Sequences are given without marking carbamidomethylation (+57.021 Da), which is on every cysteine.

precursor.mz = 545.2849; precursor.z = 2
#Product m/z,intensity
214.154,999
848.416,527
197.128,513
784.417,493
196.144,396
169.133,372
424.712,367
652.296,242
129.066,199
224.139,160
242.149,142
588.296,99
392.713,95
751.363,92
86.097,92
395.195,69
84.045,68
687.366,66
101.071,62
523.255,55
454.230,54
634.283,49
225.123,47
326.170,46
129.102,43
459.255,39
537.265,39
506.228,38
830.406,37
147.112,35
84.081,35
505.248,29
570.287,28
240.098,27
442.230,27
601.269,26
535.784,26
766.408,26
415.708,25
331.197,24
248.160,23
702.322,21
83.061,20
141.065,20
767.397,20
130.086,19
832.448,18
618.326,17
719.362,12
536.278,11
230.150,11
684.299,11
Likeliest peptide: QIPVEQM[Oxidation]TK
Certainty: very high, 99%
Could also be: none in contention
Modifications: oxidation on M7; Molecular formula: C46H80N12O16S; Calculated monoisotopic mass: 1088.5536 Da; Precursor error: +1.5 ppm; Bond coverage: 7 of 8; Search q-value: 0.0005; Source protein: Serine/threonine-protein kinase Nek8 (Nek8, Q91ZR4); Residues: 34-42; Neutral mass: 1088.555 Da
Fragment annotation: 214.154 a2, 848.416 y7, 197.128 PV internal, 784.417 y7-CH4SO, 169.133 PV-CO internal, 424.712 y7^2, 652.296 y5, 224.139 b2-H2O, 242.149 b2, 588.296 y5-CH4SO, 392.713 y7-CH4SO^2, 751.363 y6, 86.097 imm L/I, 395.195 y3, 84.045 imm E-H2O, 687.366 y6-CH4SO, 101.071 a1, 523.255 y4, 454.230 PVEQ internal, 634.283 y5-H2O, 225.123 b2-NH3, 326.170 PVE internal, 129.102 y1-H2O, 459.255 y4-CH4SO, 506.228 y4-NH3, 830.406 y7-H2O, 147.112 y1, 84.081 imm K-NH3, 505.248 y4-H2O, 415.708 y7-H2O^2, 331.197 y3-CH4SO, 248.160 y2, 130.086 y1-NH3, 536.278 parent-H2O^2, 230.150 y2-H2O

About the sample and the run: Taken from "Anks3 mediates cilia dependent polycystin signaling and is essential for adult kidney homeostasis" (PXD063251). Sample species: Mus musculus. Sample details: strain: Pkd1 flox/flox; Pax8rtTA; TetOCre; material: primary kidney cell culture; extract: anti-Anks3 immunoprecipitate, 75 kDa gel band. The enzyme used for digestion was trypsin. Mass spectrometer used: Q Exactive Plus.